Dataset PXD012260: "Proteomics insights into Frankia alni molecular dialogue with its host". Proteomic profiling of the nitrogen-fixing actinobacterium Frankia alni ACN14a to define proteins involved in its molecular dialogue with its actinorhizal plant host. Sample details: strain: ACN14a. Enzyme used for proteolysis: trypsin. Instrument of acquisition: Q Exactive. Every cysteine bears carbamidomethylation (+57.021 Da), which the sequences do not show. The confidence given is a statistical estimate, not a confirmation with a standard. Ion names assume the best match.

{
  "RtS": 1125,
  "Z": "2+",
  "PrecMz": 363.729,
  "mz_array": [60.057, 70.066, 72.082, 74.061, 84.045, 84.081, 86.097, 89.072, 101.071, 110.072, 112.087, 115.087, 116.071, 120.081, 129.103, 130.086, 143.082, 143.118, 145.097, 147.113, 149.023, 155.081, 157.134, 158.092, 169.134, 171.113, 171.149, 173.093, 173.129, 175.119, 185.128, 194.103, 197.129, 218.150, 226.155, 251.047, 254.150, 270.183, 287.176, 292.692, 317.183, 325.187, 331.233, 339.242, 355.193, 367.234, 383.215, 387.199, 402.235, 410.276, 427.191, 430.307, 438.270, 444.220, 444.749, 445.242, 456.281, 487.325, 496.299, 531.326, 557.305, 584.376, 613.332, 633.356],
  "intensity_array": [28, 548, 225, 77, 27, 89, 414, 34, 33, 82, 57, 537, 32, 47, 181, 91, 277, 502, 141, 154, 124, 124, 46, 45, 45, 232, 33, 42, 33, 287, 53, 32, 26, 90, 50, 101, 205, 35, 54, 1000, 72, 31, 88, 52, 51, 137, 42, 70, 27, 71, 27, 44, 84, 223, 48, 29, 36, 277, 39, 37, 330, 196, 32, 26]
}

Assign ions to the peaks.
70.066 -> Imm-P | 72.082 -> Imm-V | 84.081 -> Imm-K-NH3 | 86.097 -> Imm-L/I | 115.087 -> a2 | 129.103 -> y1-H2O | 130.086 -> y1-NH3 | 143.082 -> b2 | 147.113 -> y1 | 155.081 -> PG internal | 157.134 -> LA-CO internal | 185.128 -> LA internal | 218.150 -> y2 | 254.150 -> PGV internal | 270.183 -> GVL internal | 292.692 -> y6++ | 325.187 -> APGV internal | 331.233 -> y3 | 367.234 -> PGVL internal | 430.307 -> y4 | 438.270 -> PGVLA internal | 487.325 -> y5 | 584.376 -> y6

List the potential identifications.
AAPGVLAK (99%)

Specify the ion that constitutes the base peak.
The peak at m/z 292.692 comes from y6++, that is, the last 6 residues (PGVLAK), charge 2+.